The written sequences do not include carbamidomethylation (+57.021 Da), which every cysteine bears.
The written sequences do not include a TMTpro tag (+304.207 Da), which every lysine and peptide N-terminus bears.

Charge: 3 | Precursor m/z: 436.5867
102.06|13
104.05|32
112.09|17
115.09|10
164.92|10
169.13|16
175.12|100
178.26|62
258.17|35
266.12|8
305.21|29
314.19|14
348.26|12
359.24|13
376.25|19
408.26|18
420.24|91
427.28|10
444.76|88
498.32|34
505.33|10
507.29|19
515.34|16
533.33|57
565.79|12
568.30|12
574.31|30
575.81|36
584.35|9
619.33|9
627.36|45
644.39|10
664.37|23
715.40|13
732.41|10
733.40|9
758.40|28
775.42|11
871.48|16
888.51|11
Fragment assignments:
imm(E): 102.06
imm(M): 104.05
imm(R-NH3): 112.09
y1+: 175.12
y4++: 258.17
tag ion: 305.21
y2-NH3+: 314.19
b1+: 420.24
y3-NH3+: 427.28
y7++: 444.76
y4-NH3+: 498.32
a2+: 505.33
y4+: 515.34
b2+: 533.33
y5-NH3+: 627.36
y5+: 644.39
b3+: 664.37
y6-NH3+: 758.40
y6+: 775.42
y7-NH3+: 871.48
y7+: 888.51
Candidate sequences:
* DLMEAIRR: 99%
Mods: only the fixed ones | Molecular formula: C49[13C]7H99N15[15N]2O16S | Protein match: Migration and invasion enhancer 1 (Mien1, Q9CQ86) | Position in protein: 88-95 | Organism: Mus musculus | Observed mass: 1306.738 Da

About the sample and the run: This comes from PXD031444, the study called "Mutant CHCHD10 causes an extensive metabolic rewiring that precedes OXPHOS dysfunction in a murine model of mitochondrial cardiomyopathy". Sample from Mus musculus. Sample details: material: heart. Cleavage enzyme: trypsin. Fragmentation was carried out by HCD, with Orbitrap Fusion Lumos as the instrument.